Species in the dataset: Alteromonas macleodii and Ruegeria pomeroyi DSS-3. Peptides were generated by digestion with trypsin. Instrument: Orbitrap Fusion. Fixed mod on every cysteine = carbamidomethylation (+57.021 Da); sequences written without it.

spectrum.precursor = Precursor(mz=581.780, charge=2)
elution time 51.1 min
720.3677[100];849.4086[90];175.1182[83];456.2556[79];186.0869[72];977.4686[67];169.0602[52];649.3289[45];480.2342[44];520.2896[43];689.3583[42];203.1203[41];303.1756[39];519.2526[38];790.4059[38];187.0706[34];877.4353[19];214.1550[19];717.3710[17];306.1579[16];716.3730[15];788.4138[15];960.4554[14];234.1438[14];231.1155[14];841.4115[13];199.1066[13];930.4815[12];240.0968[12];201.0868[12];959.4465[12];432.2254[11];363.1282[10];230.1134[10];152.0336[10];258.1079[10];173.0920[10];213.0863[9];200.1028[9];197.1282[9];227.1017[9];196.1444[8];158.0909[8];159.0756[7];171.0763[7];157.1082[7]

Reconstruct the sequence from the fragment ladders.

Given a precursor m/z of 581.780 and a charge of 2+, the neutral mass equals 1161.545 Da.

Beginning at water plus a proton (19.018), read the y ions from the C-terminus:
y1 175.1182: +156.1004 = R
y2 306.1579: +131.0397 = M
y4 520.2896: +214.1317 = a gap consistent with L/I + T
y5 649.3289: +129.0393 = E
y6 720.3677: +71.0388 = A
y7 849.4086: +129.0409 = E
y8 977.4686: +128.0600 = Q
End of the y ladder to MH+: 185.08 = a gap consistent with A + N, or G + Q

Reading, N- to C-terminus: [gap 185.08]QEAE[gap 214.1317]MR (unresolved stretches are given as masses).

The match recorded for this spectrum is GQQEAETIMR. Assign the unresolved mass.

GQ weighs 185.080, for the gap of 185.08.
TI weighs 214.132, for the gap of 214.1317.
The peptide's calculated mass is 1161.545 Da.

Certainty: 99%
Interpreted peaks:
m/z 157.1082: y(1)-H2O
m/z 158.0909: a(2)
m/z 169.0602: b(2)-NH3
m/z 173.0920: int(EA-CO)
m/z 175.1182: y(1)
m/z 186.0869: b(2)
m/z 201.0868: int(EA)
m/z 230.1134: int(QE-CO)
m/z 240.0968: int(QE-H2O)
m/z 258.1079: int(QE)
m/z 306.1579: y(2)
m/z 480.2342: y(8)-H2O^2+
m/z 520.2896: y(4)
m/z 649.3289: y(5)
m/z 720.3677: y(6)
m/z 849.4086: y(7)
m/z 977.4686: y(8)
Further peaks fit a co-eluting peptide: EGVSTGISAADR (2+), giving b(2) 187.0706, y(5) 519.2526, y(7) 689.3583, y(8) 790.4059, y(9) 877.4353